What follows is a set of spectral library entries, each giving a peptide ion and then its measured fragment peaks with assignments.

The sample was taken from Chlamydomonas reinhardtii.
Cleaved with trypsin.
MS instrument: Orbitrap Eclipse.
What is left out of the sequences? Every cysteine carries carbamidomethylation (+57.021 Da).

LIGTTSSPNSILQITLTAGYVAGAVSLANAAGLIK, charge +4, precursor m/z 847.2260
181.512 27
181.517 100
199.181 19 a2
215.139 15 internal IT
242.150 22 internal LQ
260.197 14 y2
325.187 15
336.403 9
430.302 23 y4
438.272 10
474.235 10
479.746 10
501.340 25 y5
527.281 12
536.287 19
572.377 13 y6
592.831 21
593.331 22
624.334 12
628.374 9 y14(2+)
656.858 15
686.420 39 y7
688.357 9
689.362 13
713.403 13
713.900 17
754.920 23
755.420 32
757.457 90 y8
763.925 43
775.609 9
787.948 23 y17(2+)
790.410 9
811.462 36
823.968 9
861.985 18
870.541 36 y9
870.988 14
873.990 9 y19(2+)
874.491 27
897.503 30
931.537 9
936.021 9
940.475 21 b10-H2O
947.517 9
953.526 10
957.572 95 y10
958.483 12 b10
1037.597 9 y22(2+)
1038.597 12
1053.559 22 b11-H2O
1056.640 38 y11
1071.567 30 b11
1127.680 17 y12
1184.698 27 y13
1185.702 38 y13 isotope
1255.736 52 y14
1299.873 9
1312.709 23 b13
1314.714 16
1350.333 10
1354.801 10 y15
1840.565 9
1947.827 9
Certainty: 99%

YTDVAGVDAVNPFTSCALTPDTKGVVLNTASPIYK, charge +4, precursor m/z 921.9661
181.514 54
217.133 11
237.123 17 a2
265.118 20 b2
272.124 13 internal GVD
279.134 42
286.140 17 internal DVA
310.176 10 y2
343.161 22 internal DVAG
362.135 17 b3-H2O
380.146 53 b3
414.199 10
442.229 14 internal PDTK
451.182 10
451.219 35 a4
479.214 30 b4
513.267 12
520.313 27 y4
550.251 31 b5
607.273 13 b6
607.345 17 y5
656.434 11
706.341 30 b7
779.430 12 y7
854.780 32
887.122 14
892.404 14 b9
892.796 13
893.130 23
913.211 14
917.465 32 precursor-H2O(4+)
917.716 80 precursor-NH3(4+)
917.966 100 precursor-NH3(4+) isotope
925.814 12
926.487 10
950.033 19 y18-H2O(2+)
985.553 29 y19-H2O(2+)
987.839 20
988.174 42
991.474 14 b10
994.178 10
1006.557 22 y9
1027.503 12
1030.492 14
1039.869 25
1063.547 11
1063.882 31
1065.566 18 y20-H2O(2+)
1078.775 11
1082.776 15
1083.027 21
1083.277 38
1105.519 13 b11
1105.626 13 y10
1109.083 30 y21-H2O(2+)
1109.584 46 y21-NH3(2+)
1116.541 11
1159.606 31 y22-H2O(2+)
1261.715 13 y12
1281.668 74 y24-H2O(2+)
1330.683 10
1338.689 27 y25-H2O(2+)
1339.190 54 y25-NH3(2+)
1490.857 10 y14
Certainty: 99%